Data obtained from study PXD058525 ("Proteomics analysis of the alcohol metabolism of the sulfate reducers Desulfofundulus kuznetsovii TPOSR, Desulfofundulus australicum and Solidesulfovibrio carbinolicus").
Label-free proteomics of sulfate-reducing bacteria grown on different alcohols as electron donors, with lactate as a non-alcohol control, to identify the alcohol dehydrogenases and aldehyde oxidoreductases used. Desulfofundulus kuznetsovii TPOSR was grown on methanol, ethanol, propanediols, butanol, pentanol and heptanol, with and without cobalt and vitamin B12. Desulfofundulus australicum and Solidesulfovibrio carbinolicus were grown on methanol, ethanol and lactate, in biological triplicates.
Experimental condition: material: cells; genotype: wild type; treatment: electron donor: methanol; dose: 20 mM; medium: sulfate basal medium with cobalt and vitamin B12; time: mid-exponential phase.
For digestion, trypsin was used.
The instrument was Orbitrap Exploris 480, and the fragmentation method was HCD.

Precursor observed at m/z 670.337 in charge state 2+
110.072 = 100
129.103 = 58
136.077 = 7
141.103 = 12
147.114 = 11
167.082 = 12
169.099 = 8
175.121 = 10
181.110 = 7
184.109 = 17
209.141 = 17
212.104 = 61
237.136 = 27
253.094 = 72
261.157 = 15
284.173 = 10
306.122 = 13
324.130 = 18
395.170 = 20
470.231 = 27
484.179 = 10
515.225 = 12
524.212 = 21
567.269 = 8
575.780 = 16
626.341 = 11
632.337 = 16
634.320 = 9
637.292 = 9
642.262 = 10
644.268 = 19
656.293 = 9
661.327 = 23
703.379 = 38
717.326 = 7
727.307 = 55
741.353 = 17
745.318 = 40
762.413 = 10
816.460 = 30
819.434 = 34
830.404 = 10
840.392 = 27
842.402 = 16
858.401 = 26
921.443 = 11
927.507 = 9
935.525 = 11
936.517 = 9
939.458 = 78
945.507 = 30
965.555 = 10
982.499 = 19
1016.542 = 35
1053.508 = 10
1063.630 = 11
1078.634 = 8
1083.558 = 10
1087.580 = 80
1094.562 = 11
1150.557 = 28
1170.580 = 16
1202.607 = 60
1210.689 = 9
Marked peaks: {"y1": 175.121, "y6": 632.337, "y7": 703.379, "y8": 816.460, "y9": 945.507, "y10": 1016.542, "y11": 1087.580, "y12": 1202.607, "b2": 253.094, "b3": 324.130, "b4": 395.170, "b5": 524.212, "b6": 637.292, "b3-H2O": 306.122, "prec-H2O++": 661.327, "imm(H)": 110.072}
Plausible peptides:
- HDAAEIASEAVAR	99%
Modified residues: none; Chemical formula: C55H90N18O21; Bond coverage: 8 of 12; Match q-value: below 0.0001; Precursor neutral mass: 1338.659 Da; Residues the ladder does not order: S8-A12
Probable second peptide in the scan: KFKAEVYVLNK (2+), giving y1 147.114, y2 261.157, y8 935.525, b8 965.555, b9 1078.634, y10 1210.689